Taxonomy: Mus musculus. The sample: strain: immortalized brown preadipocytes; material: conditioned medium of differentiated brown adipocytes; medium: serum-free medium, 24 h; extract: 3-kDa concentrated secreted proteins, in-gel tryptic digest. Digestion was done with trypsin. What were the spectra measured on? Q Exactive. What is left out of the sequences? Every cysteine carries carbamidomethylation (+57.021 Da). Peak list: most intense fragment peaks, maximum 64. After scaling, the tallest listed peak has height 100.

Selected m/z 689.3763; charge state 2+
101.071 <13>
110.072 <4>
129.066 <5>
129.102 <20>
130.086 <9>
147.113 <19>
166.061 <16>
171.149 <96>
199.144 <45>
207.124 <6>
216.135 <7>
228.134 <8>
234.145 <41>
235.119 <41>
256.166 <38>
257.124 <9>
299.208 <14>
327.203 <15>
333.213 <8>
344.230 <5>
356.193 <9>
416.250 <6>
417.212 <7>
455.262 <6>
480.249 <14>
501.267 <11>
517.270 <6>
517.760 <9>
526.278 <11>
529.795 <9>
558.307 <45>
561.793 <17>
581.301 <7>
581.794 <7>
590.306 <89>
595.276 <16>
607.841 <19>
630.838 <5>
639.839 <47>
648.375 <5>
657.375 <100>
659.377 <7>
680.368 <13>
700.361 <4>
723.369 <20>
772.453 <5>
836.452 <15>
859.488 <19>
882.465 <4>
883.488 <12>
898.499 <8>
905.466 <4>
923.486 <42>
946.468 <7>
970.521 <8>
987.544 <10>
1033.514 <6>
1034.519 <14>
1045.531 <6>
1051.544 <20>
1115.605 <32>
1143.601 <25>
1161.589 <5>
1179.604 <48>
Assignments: 147.11 -> y1 +K, 234.15 -> y2 +S, 333.21 -> y3 +V, 480.25 -> y4 +M[Oxidation], 595.28 -> y5 +D, 723.37 -> y6 +K, 836.45 -> y7 +L, 923.49 -> y8 +S, 1051.54 -> y9 +Q, 526.28 -> y9^2, 561.79 -> y10^2 +A, 1179.60 -> y11 +G, 590.31 -> y11^2, 639.84 -> y12^2 +V, 199.14 -> b2 +VV, 256.17 -> b3 +G, 327.20 -> b4 +A, 455.26 -> b5 +Q, 898.50 -> b9, 1045.53 -> b10 +M[Oxidation], 129.10 -> y1-H2O, 130.09 -> y1-NH3, 216.14 -> y2-H2O, 416.25 -> y4-CH4SO, 659.38 -> y6-CH4SO, 772.45 -> y7-CH4SO, 859.49 -> y8-CH4SO, 987.54 -> y9-CH4SO, 1034.52 -> y9-NH3, 517.27 -> y9-H2O^2, 517.76 -> y9-NH3^2, 529.80 -> y10-CH4SO^2, 1115.61 -> y11-CH4SO, 1161.59 -> y11-H2O, 558.31 -> y11-CH4SO^2, 581.30 -> y11-H2O^2, 581.79 -> y11-NH3^2, 607.84 -> y12-CH4SO^2, 630.84 -> y12-H2O^2, 171.15 -> a2, 299.21 -> a4, 657.38 -> prec-CH4SO^2, 680.37 -> prec-H2O^2, 129.07 -> int(GA), 228.13 -> int(VGA), 257.12 -> int(GAQ), 356.19 -> int(VGAQ), 101.07 -> immonium Q
Likeliest peptide: VVGAQSLKDM[Oxidation]VSK
Probability: 99%
PTMs: oxidation on M10; Chemical formula: C58H104N16O20S; Calculated mass: 1376.7334 Da; Mass error: +3.4 ppm; Explained intensity: 86%; Bond coverage: 12 of 12; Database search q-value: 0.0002; Protein match: 6-phosphogluconate dehydrogenase, decarboxylating (Pgd, Q9DCD0); Position in protein: 52-64; Taxon: Mus musculus; Residues whose order the peaks leave open: none